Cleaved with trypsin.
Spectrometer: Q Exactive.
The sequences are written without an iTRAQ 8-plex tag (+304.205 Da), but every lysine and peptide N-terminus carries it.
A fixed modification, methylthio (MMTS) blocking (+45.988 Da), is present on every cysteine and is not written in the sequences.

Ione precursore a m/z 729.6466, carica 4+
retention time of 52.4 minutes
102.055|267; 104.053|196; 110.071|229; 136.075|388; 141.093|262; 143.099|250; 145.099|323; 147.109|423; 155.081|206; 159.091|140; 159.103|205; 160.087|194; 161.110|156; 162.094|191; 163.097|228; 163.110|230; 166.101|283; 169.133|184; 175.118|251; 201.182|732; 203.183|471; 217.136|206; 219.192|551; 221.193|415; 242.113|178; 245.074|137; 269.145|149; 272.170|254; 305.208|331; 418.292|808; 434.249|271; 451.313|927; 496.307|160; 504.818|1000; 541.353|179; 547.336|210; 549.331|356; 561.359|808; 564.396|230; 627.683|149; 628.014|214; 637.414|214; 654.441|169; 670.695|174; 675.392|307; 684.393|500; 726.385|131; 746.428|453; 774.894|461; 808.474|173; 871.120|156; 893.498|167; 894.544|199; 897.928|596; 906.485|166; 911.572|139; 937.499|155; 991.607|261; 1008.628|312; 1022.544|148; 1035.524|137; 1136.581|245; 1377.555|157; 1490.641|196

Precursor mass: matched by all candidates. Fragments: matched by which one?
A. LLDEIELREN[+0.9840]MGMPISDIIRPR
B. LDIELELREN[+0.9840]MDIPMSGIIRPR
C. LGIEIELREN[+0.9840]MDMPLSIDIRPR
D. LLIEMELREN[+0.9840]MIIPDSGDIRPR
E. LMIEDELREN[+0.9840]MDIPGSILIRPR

Option E: LMIEDELREN[+0.9840]MDIPGSILIRPR.

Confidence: 98%
Fragment assignments: 102.06 (imm E); 104.05 (imm M); 155.08 (internal PG); 175.12 (y1); 242.11 (internal PGS); 245.07 (internal ED); 272.17 (y2); 418.29 (b1); 496.31 (y9-NH3²⁺); 504.82 (y9²⁺); 541.35 (y4); 549.33 (b2); 561.36 (y10²⁺); 627.68 (y16³⁺); 628.01 (y16³⁺ M+1); 637.41 (y5-NH3); 654.44 (y5); 670.70 (y17³⁺); 675.39 (y12-H2O²⁺); 684.39 (y12²⁺); 774.89 (b10²⁺); 894.54 (y8-NH3); 897.93 (b12²⁺); 906.49 (b5); 911.57 (y8); 991.61 (y9-NH3); 1008.63 (y9); 1035.52 (b6)